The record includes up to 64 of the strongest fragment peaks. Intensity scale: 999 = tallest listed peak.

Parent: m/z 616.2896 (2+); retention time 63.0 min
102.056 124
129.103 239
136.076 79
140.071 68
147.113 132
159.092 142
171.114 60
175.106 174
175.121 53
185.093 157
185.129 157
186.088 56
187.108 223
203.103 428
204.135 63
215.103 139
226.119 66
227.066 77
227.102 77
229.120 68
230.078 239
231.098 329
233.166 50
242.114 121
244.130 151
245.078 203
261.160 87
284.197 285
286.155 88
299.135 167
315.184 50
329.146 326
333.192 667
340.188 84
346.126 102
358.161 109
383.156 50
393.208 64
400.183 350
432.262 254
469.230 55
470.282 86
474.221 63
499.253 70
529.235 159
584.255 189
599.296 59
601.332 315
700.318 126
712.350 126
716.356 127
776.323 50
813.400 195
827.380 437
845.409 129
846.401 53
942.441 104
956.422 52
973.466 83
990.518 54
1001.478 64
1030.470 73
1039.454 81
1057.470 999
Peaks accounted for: 175.11 = y2; 1001.48 = y9; 231.10 = b2; 346.13 = b3; 474.22 = b4; 700.32 = b6; 813.40 = b7; 942.44 = b8; 1057.47 = b9; 529.24 = b9^2+; 1039.45 = b9-H2O; 203.10 = a2; 340.19 = int(PEI); 358.16 = int(IED); 469.23 = int(PEIE); 584.26 = int(PEIED); 102.06 = immonium E
Candidate: TEDKPEIEDVG (99%)
Modified residues: none | Calculated monoisotopic mass: 1230.5616 Da | Bond coverage: 7 of 10 | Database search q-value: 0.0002 | Order not fixed by the main ion series: T1-E2, P5-E6, V10-G11

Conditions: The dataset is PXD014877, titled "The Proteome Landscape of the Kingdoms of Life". The sample: organism: Gallus gallus; fraction: high-pH fraction 7. Proteolysis: trypsin. Note that the data were acquired on Q Exactive with HCD fragmentation.